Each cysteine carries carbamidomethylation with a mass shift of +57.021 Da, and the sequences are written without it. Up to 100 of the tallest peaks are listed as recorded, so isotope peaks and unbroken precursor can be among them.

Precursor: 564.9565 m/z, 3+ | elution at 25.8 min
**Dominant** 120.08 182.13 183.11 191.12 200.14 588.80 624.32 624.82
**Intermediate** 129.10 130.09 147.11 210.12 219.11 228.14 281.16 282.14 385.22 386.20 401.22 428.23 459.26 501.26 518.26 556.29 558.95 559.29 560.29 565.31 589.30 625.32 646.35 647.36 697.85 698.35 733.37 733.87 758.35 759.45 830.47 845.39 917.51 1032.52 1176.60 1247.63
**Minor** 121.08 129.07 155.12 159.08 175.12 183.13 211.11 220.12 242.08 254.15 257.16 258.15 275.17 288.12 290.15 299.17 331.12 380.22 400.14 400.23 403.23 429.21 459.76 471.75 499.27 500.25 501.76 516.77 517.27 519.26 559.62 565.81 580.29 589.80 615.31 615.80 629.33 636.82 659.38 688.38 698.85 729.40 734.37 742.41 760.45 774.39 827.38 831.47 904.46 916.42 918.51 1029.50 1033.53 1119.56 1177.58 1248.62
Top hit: QVAFAGSDSALKDQQK [secure]
Modifications: none
Chemical formula: C72H117N21O26
Calculated monoisotopic mass: 1691.8479 Da
Explained intensity: 81%
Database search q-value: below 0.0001
Protein: Phosphate-binding protein (pstS, Q0RBM6)
Organism: Frankia alni
Stretches of unproven order: Q1-V2
Annotation: immonium F (120.08) | y12^2 (624.32) | a2 (200.14) | internal AF-CO (191.12) | y11^2 (588.80) | y12^2+i (624.82) | internal AF (219.11) | y1-H2O (129.10) | y11^2+i (589.30) | y5 (646.35) | y4 (518.26) | y6 (759.45) | parent-H2O^3 (558.95) | y1 (147.11) | b2-H2O (210.12) | y14^2 (733.37) | y7 (830.47) | y8^2 (459.26) | y13^2 (697.85) | y14^2+i (733.87) | b2 (228.14) | parent-H2O^3+i (559.29) | y11 (1176.60) | y8 (917.51) | y13^2+i (698.35) | b8-H2O (758.35) | b3-H2O (281.16) | y12^2+2i (625.32) | b3-NH3 (282.14) | y1-NH3 (130.09) | b9-H2O (845.39) | y3-NH3 (386.20) | b4-H2O (428.23) | b6-H2O (556.29) | y3-H2O (385.22) | y5+i (647.36) | y9 (1032.52) | y12 (1247.63) | y3 (403.23) | immonium F+i (121.08) | b4-NH3 (429.21) | y8^2+i (459.76) | y11^2+2i (589.80) | y6+i (760.45) | internal AG (129.07) | y8+i (918.51) | y15-NH3^2 (774.39) | parent-H2O^3+2i (559.62) | b5-H2O (499.27) | b10-H2O (916.42) | b3 (299.17) | y2-NH3 (258.15) | y12-H2O^2 (615.31) | y6^2 (380.22) | b2-NH3 (211.11) | y10 (1119.56) | b5 (517.27) | y7+i (831.47) | y2 (275.17) | internal AGSD (331.12) | internal SA (159.08) | y9^2 (516.77) | y4+i (519.26) | y11-NH3^2 (580.29) | y5-NH3 (629.33) | y12-NH3^2 (615.80) | y2-H2O (257.16) | y6-NH3 (742.41) | b5-NH3 (500.25) | b11-H2O (1029.50) | y13^2+2i (698.85) | y9+i (1033.53) | internal AFA (290.15) | b13-H2O^2 (636.82) | internal AF+i (220.12)

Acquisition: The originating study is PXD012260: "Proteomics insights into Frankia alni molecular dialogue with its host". The sample derives from Frankia alni ACN14a. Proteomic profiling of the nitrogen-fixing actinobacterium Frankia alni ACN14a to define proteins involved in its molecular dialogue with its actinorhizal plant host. The sample: strain: ACN14a. Digestion of the proteins employed trypsin. What were the spectra measured on? Q Exactive.